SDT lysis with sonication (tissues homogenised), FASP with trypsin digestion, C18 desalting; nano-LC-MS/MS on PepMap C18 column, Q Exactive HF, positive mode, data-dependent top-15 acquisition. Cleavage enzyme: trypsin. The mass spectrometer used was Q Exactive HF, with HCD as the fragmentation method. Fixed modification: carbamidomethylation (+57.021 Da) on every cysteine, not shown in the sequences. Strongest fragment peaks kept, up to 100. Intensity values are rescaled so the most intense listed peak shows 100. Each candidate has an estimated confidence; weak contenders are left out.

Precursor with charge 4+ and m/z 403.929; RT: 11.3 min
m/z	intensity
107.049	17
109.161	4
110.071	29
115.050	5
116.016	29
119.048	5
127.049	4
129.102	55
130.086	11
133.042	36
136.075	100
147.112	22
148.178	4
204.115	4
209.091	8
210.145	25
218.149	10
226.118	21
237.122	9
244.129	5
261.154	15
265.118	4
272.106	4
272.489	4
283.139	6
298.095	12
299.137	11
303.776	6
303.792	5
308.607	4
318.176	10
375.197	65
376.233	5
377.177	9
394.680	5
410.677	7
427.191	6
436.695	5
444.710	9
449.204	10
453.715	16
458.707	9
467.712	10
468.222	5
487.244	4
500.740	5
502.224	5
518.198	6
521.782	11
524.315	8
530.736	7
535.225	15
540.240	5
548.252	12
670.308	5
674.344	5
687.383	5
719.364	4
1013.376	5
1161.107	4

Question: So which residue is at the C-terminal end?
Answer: K, that is, lysine.

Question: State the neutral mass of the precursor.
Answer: The calculation (m/z − 1.00728) × 4 returns 1611.687 Da.

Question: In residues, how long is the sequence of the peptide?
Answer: It has 14 residues.

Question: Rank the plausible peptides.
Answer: HCKPFTYSGCGGNK - 0.99

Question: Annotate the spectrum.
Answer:
136.075: imm Y
375.197: y4
129.102: y1-H2O
133.042: imm C(cam)
110.071: imm H
147.112: y1
535.225: y5
261.154: y2
298.095: b2
130.086: y1-NH3
467.712: b7 2+
318.176: y3
237.122: int(TY-CO)
377.177: b6-H2O 2+
458.707: b7-H2O 2+
530.736: b9-H2O 2+
518.198: y5-NH3
244.129: y2-NH3
115.050: int(GG)
670.308: b5
502.224: b8-H2O 2+
265.118: int(TY)